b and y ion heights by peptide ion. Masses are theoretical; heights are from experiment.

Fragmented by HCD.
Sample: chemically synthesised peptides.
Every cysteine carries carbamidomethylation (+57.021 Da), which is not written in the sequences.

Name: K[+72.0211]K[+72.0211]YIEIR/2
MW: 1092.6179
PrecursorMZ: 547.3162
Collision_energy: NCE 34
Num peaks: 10
175.119 246 y1
288.203 374 y2
401.239 230 b2
417.246 125 y3
530.330 222 y4
564.303 125 b3
677.387 23 b4
693.393 999 y5
806.429 13 b5
893.509 359 y6

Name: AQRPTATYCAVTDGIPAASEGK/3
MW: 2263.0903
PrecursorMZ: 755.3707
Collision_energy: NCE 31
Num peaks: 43
147.113 117 y1
200.103 24 b2
204.134 81 y2
330.172 102 y7^2
333.177 67 y3
356.204 38 b3
363.698 31 b7^2
386.714 12 y8^2
420.209 147 y4
445.230 57 b8^2
491.246 58 y5
525.245 214 b9^2
554.305 17 b5
560.764 151 b10^2
562.283 58 y6
610.298 48 b11^2
625.342 79 b6
659.336 999 y7
660.822 98 b12^2
688.330 5 y14^2
718.335 6 b13^2
726.389 87 b7
746.846 136 b14^2
772.420 51 y8
803.388 13 b15^2
820.385 4 y16^2
829.441 172 y9
887.433 16 b17^2
889.453 230 b8
906.428 6 y18^2
944.468 171 y10
966.468 9 b19^2
1045.516 359 y11
1049.483 81 b9
1059.500 1 b21^2
1120.520 200 b10
1144.584 78 y12
1215.622 17 y13
1219.589 75 b11
1375.652 17 y14
1435.663 3 b13
1492.685 26 b14
1605.769 11 b15

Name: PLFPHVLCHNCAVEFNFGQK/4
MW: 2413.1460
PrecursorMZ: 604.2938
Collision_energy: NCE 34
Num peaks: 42
147.113 306 y1
211.144 746 b2
240.134 107 y4^2
275.171 128 y2
296.666 569 b5^2
332.193 589 y3
346.200 164 b6^2
358.213 358 b3
367.860 44 b9^3
402.742 41 b7^2
405.875 328 b10^3
455.265 174 b4
459.218 639 b11^3
479.261 611 y4
482.897 239 b12^3
551.287 105 b9^2
558.934 34 b14^3
575.261 27 y14^3
592.324 274 b5
593.304 617 y5
608.308 332 b10^2
653.970 65 y16^3
686.321 40 y17^3
688.324 269 b11^2
691.393 121 b6
723.842 408 b12^2
725.830 64 y12^2
740.373 787 y6
773.376 136 b13^2
804.477 71 b7
805.846 62 y13^2
837.898 243 b14^2
862.388 102 y14^2
869.415 999 y7
911.922 155 y15^2
964.507 150 b8
968.484 515 y8
980.451 39 y16^2
1028.978 51 y17^2
1039.521 208 y9
1199.551 111 y10
1313.594 88 y11

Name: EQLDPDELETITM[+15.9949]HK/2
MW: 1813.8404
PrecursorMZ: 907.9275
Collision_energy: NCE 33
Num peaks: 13
147.113 232 y1
258.108 865 b2
284.172 231 y2
431.207 222 y3
486.219 151 b4
532.255 470 y4
645.339 225 y5
665.321 508 y11^2
746.387 309 y6
875.429 262 y7
988.513 187 y8
1329.635 999 y11
1444.662 121 y12

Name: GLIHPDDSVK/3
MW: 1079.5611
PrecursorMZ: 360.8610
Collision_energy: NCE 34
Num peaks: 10
147.113 366 y1
171.113 97 b2
246.181 97 y2
330.664 50 y6^2
333.213 221 y3
399.193 144 y7^2
448.240 241 y4
563.267 155 y5
660.320 999 y6
797.379 12 y7

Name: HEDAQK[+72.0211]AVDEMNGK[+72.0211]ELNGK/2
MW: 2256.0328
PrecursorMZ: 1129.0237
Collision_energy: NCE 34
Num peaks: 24
147.113 239 y1
204.134 533 y2
267.109 805 b2
318.177 641 y3
382.136 653 b3
431.261 594 y4
453.173 519 b4
560.304 477 y5
581.231 683 b5
598.265 213 b10^2
781.348 960 b6
817.441 186 y7
852.385 999 b7
951.453 829 b8
1062.525 196 y9
1066.480 496 b9
1191.567 318 y10
1195.523 194 b10
1306.594 274 y11
1326.563 349 b11
1405.663 139 y12
1440.606 208 b12
1476.700 456 y13
1497.627 197 b13

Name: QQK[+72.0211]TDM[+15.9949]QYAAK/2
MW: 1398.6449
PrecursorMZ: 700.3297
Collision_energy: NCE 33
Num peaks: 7
147.113 892 y1
218.150 648 y2
257.124 321 b2
472.213 42 y8^2
1143.535 999 y9
1253.547 35 b10
1271.594 45 y10

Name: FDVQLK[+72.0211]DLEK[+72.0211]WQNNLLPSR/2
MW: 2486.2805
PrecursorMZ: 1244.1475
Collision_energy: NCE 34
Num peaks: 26
175.119 207 y1
262.151 35 y2
263.103 165 b2
359.204 999 y3
362.171 98 b3
472.288 227 y4
490.230 84 b4
585.372 62 y5
603.314 73 b5
699.415 63 y6
785.423 10 y12^2
803.430 36 b6
813.458 134 y7
918.457 31 b7
941.516 184 y8
999.536 9 y15^2
1031.541 19 b8
1127.596 282 y9
1160.583 19 b9
1327.712 214 y10
1360.699 9 b10
1456.754 182 y11
1569.838 111 y12
1684.865 176 y13
1884.981 90 y14
1998.065 31 y15

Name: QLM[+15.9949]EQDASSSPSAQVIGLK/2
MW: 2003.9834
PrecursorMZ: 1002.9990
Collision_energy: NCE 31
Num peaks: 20
147.113 347 y1
242.150 999 b2
260.197 30 y2
317.218 211 y3
389.185 85 b3
430.302 96 y4
518.228 47 b4
646.286 12 b5
832.351 90 b7
882.428 38 y17^2
912.551 201 y9
919.383 11 b8
999.583 132 y10
1006.415 33 b9
1086.615 78 y11
1093.447 11 b10
1173.647 182 y12
1244.684 152 y13
1359.711 69 y14
1487.770 74 y15